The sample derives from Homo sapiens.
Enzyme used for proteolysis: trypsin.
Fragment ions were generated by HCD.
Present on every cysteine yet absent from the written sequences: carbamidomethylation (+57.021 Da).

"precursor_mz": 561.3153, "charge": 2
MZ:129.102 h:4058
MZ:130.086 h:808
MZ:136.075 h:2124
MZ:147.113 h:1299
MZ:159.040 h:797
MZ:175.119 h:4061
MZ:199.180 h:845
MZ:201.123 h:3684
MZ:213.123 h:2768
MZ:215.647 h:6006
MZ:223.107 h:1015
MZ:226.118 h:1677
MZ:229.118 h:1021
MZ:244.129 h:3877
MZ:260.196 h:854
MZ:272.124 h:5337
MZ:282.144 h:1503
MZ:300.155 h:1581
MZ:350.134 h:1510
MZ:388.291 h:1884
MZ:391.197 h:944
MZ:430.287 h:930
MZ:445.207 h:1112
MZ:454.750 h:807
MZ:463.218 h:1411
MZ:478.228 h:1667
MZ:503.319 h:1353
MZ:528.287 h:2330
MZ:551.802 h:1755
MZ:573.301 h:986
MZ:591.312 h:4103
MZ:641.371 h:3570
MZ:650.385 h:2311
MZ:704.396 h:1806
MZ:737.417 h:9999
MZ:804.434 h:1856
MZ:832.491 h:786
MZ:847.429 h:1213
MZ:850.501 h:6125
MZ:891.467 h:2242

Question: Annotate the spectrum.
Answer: 129.102 = y1-H2O; 130.086 = y1-NH3; 147.113 = y1; 159.040 = b1; 244.129 = a2; 260.196 = y2; 272.124 = b2; 350.134 = internal SFD; 388.291 = y3; 391.197 = internal FDK; 463.218 = internal LSFD; 478.228 = internal SFDK; 503.319 = y4; 650.385 = y5; 737.417 = y6; 832.491 = y7-H2O; 850.501 = y7

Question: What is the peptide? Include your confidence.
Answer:
1. (carb)-DILSFDKIK - 0.99

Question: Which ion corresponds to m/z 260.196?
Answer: The peak at m/z 260.196 belongs to y2, i.e. the last 2 residues (IK), charge 1+.

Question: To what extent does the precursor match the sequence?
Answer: Theoretical m/z 561.3137; mass error +2.9 ppm.

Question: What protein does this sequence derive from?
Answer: Scaffold attachment factor B2 (SAFB2, Q14151), residues 610 to 618.

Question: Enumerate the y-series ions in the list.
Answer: y1, y2, y3, y4, y5, y6 and y7.